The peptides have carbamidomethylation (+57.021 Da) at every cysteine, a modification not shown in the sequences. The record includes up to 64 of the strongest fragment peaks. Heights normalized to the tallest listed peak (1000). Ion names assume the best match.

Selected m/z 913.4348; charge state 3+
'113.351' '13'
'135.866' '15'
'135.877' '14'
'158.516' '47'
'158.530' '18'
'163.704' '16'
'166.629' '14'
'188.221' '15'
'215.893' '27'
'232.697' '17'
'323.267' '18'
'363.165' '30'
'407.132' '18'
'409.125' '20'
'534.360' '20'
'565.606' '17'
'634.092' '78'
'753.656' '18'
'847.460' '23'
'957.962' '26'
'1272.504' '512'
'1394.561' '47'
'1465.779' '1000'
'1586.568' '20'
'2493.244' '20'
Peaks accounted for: y13 at 1465.779, b17^2 at 957.962
Potential peptides: {"EIFTGVEYSSCDTIAKISTDDMKK": "60%"}
Neutral mass: 2737.283 Da

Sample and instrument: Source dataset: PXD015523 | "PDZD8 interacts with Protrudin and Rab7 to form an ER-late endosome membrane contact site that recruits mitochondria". This sample is of Homo sapiens origin. Conditions of this sample: strain: HCT116; material: cells; treatment: DSP crosslinking; extract: immunoprecipitation, on-bead tryptic digest. Digestion was done with trypsin. Mass spectrometer used: Q Exactive Plus. Processing: isotope clusters collapsed and converted to charge 1; other peaks left as measured.